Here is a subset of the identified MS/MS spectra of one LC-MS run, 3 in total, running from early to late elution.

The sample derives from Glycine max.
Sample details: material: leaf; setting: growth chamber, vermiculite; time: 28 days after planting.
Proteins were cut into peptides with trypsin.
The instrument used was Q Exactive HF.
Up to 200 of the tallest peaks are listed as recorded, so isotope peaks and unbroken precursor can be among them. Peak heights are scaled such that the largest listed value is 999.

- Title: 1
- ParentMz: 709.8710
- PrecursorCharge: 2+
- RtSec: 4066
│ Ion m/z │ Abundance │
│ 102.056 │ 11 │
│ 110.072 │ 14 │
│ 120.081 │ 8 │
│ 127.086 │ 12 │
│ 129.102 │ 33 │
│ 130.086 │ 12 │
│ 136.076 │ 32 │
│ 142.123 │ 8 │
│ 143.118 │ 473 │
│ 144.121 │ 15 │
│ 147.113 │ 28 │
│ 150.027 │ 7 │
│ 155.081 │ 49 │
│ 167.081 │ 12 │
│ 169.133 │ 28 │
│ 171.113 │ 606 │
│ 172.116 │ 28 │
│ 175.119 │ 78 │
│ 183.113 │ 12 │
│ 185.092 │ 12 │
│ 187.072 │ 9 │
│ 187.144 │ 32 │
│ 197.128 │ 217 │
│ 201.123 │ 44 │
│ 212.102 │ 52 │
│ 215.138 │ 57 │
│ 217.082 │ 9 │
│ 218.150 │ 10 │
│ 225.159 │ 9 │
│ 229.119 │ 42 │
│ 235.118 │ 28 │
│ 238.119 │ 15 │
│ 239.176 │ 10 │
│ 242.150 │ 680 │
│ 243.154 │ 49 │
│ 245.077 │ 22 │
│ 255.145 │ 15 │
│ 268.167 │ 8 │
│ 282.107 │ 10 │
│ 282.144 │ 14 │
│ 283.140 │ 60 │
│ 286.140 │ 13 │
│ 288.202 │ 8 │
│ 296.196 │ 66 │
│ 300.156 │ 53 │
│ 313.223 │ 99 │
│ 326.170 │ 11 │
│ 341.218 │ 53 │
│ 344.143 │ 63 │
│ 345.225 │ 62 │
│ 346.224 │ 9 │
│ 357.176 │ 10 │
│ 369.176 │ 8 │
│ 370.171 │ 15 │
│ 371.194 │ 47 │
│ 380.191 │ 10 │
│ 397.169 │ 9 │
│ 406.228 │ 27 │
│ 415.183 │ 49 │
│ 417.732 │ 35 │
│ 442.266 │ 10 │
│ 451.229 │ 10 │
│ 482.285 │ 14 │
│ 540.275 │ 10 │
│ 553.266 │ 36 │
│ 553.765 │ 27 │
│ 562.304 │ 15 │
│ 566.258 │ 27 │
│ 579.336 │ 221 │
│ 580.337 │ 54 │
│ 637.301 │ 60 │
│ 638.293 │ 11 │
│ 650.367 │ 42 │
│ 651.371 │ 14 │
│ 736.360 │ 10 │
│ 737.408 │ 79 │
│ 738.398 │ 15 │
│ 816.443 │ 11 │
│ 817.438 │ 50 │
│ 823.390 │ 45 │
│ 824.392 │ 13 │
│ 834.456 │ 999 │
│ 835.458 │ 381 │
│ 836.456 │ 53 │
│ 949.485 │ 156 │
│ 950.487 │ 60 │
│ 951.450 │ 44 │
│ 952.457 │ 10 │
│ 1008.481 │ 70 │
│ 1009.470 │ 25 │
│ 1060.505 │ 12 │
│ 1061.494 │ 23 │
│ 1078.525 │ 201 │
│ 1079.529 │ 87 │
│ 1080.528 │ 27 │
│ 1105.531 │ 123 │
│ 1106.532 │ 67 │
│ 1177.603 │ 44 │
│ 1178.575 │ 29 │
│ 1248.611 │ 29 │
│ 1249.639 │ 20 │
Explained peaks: y8 = 834.456; b3 = 242.150; b2 = 171.113; a2 = 143.118; y8 13C = 835.458; y5 = 579.336; y10 = 1078.525; y9 = 949.485; a4 = 313.223; y10 13C = 1079.529; y7 = 737.408; y1 = 175.119; int. VED = 344.143; y3 = 345.225; y9 13C = 950.487; y5 13C = 580.337; int. AVE = 300.156; b4 = 341.218; y8 13C2 = 836.456; y8-NH3 = 817.438; int. AVED = 415.183; b3 13C = 243.154; y11 = 1177.603; int. VE-CO = 201.123; int. VE = 229.119; y6 = 650.367; y8++ = 417.732; int. PH = 235.118; b2 13C = 172.116; y10 13C2 = 1080.528; y10-NH3 = 1061.494; int. ED = 245.077; a2 13C = 144.121; y5-NH3 = 562.304; y4 = 482.285; y6 13C = 651.371; immonium H = 110.072; int. AVE-H2O = 282.144; int. PS-H2O = 167.081; int. PS = 185.092; immonium E = 102.056; y8-H2O = 816.443; int. ED-CO = 217.082; y2 = 288.202
Top hit: GLAVEDPSAPHGLR
P(correct): 99%
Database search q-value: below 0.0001 | Protein's organism: Glycine max

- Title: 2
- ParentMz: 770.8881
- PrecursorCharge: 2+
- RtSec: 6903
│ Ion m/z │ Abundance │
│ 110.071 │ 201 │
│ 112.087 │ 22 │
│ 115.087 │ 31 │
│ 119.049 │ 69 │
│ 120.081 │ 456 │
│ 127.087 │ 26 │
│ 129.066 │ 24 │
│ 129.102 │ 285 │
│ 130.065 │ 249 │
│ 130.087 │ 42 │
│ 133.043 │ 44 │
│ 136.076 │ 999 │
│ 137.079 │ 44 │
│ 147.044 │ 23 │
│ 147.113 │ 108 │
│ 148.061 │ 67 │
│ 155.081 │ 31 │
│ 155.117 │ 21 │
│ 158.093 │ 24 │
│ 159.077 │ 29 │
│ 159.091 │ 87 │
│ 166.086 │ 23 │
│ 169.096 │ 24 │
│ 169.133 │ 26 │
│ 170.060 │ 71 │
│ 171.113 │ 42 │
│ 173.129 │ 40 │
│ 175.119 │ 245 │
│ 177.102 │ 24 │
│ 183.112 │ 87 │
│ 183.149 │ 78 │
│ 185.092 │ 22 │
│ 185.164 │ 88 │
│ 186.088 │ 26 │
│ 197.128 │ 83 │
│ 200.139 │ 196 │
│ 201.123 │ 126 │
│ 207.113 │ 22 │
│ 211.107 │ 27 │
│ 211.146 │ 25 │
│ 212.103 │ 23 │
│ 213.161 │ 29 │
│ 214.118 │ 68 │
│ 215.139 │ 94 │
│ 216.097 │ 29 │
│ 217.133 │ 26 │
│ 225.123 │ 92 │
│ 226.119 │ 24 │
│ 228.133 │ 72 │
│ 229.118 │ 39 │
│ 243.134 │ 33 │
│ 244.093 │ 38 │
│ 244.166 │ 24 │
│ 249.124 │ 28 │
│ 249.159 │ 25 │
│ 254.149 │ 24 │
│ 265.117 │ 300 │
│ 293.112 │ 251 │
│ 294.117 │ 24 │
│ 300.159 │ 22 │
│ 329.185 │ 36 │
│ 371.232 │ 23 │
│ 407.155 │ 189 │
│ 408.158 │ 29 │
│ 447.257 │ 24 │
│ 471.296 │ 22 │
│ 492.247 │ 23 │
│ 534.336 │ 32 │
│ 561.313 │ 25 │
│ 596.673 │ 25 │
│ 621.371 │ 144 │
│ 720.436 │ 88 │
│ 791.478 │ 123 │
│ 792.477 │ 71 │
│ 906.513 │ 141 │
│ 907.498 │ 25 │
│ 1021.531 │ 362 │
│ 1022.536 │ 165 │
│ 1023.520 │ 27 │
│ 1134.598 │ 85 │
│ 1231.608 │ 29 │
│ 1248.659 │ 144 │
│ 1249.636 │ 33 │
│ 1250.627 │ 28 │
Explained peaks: immonium Y = 136.076; immonium F = 120.081; y9 = 1021.531; a2 = 265.117; b2 = 293.112; y1 = 175.119; int. NI-CO = 200.139; b3 = 407.155; y9 13C = 1022.536; y5 = 621.371; y11 = 1248.659; y8 = 906.513; int. ID-CO = 201.123; y7 = 791.478; int. LV-CO = 185.164; y6 = 720.436; int. NI = 228.133; y7 13C = 792.477; immonium Y 13C = 137.079; int. AV = 171.113; int. ID = 229.118; int. EN = 244.093; y4 = 534.336; int. EN-CO = 216.097; b3 13C = 408.158; int. LV = 213.161; y1-NH3 = 158.093; b2 13C = 294.117; int. VSFL = 447.257; immonium R-NH3 = 112.087
Top hit: YENIDDAVSFLVR
P(correct): 99%
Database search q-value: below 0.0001 | Protein's organism: Glycine max

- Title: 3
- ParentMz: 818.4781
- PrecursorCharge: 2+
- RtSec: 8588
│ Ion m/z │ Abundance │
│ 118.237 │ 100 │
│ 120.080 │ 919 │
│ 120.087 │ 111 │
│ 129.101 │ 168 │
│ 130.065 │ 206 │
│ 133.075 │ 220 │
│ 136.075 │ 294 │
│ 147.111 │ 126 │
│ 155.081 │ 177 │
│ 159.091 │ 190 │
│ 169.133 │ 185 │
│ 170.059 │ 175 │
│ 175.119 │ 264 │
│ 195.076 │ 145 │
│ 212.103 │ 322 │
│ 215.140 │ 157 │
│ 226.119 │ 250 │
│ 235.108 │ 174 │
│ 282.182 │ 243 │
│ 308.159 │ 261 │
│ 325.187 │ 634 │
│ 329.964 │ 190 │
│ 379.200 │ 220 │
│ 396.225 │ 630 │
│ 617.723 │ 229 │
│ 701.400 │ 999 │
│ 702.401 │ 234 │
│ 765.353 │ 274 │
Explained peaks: y6 = 701.400; b3 = 325.187; b4 = 396.225; b2 = 212.103; b3-NH3 = 308.159; int. PLA = 282.182; y6 13C = 702.401; b4-NH3 = 379.200; immonium W = 159.091; int. PG = 155.081; y1-H2O = 129.101; int. TL = 215.140; b2-NH3 = 195.076; y1 = 147.111
Top hit: NPLAVVLDIPGTLWK
P(correct): 90%
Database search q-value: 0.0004 | Protein's organism: Glycine max